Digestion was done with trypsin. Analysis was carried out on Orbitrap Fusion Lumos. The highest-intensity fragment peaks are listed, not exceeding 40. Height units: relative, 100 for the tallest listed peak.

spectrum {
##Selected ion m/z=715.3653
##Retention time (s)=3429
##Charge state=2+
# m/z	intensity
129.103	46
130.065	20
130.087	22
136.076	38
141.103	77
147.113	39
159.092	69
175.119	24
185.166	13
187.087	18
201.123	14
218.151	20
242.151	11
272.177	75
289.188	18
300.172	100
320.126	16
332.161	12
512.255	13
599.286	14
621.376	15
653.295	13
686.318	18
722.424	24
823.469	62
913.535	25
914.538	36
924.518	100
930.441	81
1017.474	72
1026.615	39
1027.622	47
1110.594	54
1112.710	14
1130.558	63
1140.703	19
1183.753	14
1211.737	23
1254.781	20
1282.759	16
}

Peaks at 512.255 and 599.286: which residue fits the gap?
A difference of 87.031 is observed; it matches serine (S), residue mass 87.032.

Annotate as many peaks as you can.
ion	m/z
y1-18	129.103
y1-17	130.087
Imm-Y	136.076
y1	147.113
Imm-W	159.092
int. LS	201.123
a2	272.177
b2	300.172
y3-17	332.161
y4	512.255
y5	599.286
y6-17	653.295
y8	930.441
y9	1017.474
y10	1130.558

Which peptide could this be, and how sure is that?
{"IWLSPYASYAMK": "confident, 98%"}